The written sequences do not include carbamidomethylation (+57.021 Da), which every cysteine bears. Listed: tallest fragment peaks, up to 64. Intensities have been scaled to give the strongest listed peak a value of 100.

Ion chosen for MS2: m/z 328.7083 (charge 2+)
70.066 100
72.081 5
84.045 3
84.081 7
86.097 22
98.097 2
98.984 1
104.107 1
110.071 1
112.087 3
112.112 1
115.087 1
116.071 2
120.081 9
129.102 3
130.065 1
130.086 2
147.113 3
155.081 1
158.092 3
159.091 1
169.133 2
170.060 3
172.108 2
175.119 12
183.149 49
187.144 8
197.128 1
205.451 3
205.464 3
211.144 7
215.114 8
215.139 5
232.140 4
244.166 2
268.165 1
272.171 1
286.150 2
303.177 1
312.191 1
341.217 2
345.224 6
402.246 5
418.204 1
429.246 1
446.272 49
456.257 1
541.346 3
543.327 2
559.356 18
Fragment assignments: y1 147.113, y5 446.272, y6 543.327, b2 211.144, b3 268.165, y1-H2O 129.102, y1-NH3 130.086, y5-NH3 429.246, a2 183.149, int(PG) 155.081, immonium P 70.066, immonium K-NH3 84.081, immonium L/I 86.097
Plausible peptides:
  LPGKGGK | 75%
Precursor neutral mass: 655.402 Da

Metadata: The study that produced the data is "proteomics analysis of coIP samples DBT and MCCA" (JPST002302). The sample was sourced from Mus musculus. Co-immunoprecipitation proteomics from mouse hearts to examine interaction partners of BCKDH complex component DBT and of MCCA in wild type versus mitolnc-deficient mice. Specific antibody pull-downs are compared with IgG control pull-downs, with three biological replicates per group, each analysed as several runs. Digestion protease: trypsin. The mass spectrometer used was Q Exactive, with HCD as the fragmentation method.